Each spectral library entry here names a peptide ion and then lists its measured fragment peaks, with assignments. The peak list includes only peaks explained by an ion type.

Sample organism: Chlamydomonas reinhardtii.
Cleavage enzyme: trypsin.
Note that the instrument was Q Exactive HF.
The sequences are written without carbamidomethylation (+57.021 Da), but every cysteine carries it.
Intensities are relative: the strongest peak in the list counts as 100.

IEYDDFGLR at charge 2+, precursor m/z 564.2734
102.055: 1 <immonium E>
120.081: 9 <immonium F>
136.076: 7 <immonium Y>
175.119: 11 <y1>
215.140: 9 <a2>
243.134: 6 <b2>
492.291: 20 <y4>
607.320: 16 <y5>
885.405: 100 <y7>
Match confidence: near certain, 98%

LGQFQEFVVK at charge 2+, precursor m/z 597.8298
101.071: 5 <immonium Q>
120.081: 16 <immonium F>
129.102: 6 <y1-H2O>
130.087: 4 <y1-NH3>
147.113: 7 <y1>
171.112: 6 <b2>
186.087: 4 <int GQ>
219.149: 12 <int FV-CO>
246.181: 10 <y2>
247.144: 8 <int FV>
258.108: 5 <int QE>
271.178: 3 <a3>
276.135: 9 <int QF>
277.119: 4 <int EF>
299.169: 8 <b3>
333.157: 3 <int GQF>
345.249: 8 <y3>
376.187: 8 <int EFV>
387.163: 9 <int FQE-H2O>
405.175: 22 <int FQE>
492.318: 22 <y4>
552.246: 8 <int FQEF>
621.361: 34 <y5>
732.394: 24 <y6-NH3>
749.422: 52 <y6>
896.487: 100 <y7>
1081.560: 81 <y9>
Match confidence: near certain, 99%

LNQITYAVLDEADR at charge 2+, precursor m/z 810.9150
136.076: 2 <immonium Y>
175.119: 4 <y1>
215.138: 1 <int IT>
228.134: 3 <b2>
356.194: 6 <b3>
605.256: 7 <y5>
718.332: 12 <y6>
888.439: 18 <y8>
1152.555: 100 <y10>
1265.648: 22 <y11>
Match confidence: near certain, 99%

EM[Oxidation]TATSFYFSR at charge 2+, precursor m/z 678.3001
120.081: 3 <immonium F>
136.075: 4 <immonium Y>
155.082: 1 <int TA-H2O>
173.092: 2 <int TA>
175.119: 14 <y1>
213.087: 4 <b2-CH4SO>
259.074: 5 <b2-H2O>
262.148: 4 <y2>
360.121: 7 <b3-H2O>
409.215: 5 <y3>
572.283: 15 <y4>
719.349: 17 <y5>
806.378: 74 <y6>
907.428: 100 <y7>
978.464: 43 <y8>
1079.518: 88 <y9>
Match confidence: near certain, 99%